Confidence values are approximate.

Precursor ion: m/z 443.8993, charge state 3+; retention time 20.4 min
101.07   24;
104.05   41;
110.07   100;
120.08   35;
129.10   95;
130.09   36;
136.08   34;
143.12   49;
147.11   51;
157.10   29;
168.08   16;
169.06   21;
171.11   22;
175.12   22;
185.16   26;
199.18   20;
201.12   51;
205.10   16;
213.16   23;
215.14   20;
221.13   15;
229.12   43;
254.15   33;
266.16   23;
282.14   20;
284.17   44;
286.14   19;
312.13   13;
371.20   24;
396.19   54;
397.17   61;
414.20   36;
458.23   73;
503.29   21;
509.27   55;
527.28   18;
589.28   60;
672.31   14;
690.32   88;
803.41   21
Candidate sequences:
* QGIDLLTMSSHK - 0.99
Elemental formula: C56H96N16O19S | Monoisotopic mass: 1328.6758 Da | Cleavages seen: 8 of 11 | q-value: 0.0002 | From protein: cysteine desulfurase (Cthe_1064, A3DEB7) | Position in protein: 194-205 | Taxon: Acetivibrio thermocellus | Residues the ladder does not order: Q1-D4
Assigned peaks:
- a1, 101.07
- imm. M, 104.05
- imm. H, 110.07
- y1-H2O, 129.10
- y1-NH3, 130.09
- int(GI-CO), 143.12
- y1, 147.11
- b2-H2O, 168.08
- b2-NH3, 169.06
- int(GI), 171.11
- int(ID-CO), 201.12
- int(LT), 215.14
- int(ID), 229.12
- y2-H2O, 266.16
- b3-NH3, 282.14
- y2, 284.17
- y5-H2O++, 286.14
- int(SSH), 312.13
- y3, 371.20
- b4-H2O, 396.19
- b4-NH3, 397.17
- b4, 414.20
- y4, 458.23
- b5-H2O, 509.27
- b5, 527.28
- y5, 589.28
- y6-H2O, 672.31
- y6, 690.32
- y7, 803.41

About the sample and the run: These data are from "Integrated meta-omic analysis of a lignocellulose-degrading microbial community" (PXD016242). Sample details: organism: SEM1b microbial consortium (Ruminiclostridium thermocellum, Coprothermobacter proteolyticus, Methanothermobacter thermautotrophicus and others); material: cells from culture; medium: spruce cellulose medium; time: 13 h. Digestion enzyme: trypsin. The instrument was Q Exactive, and the fragmentation method was HCD.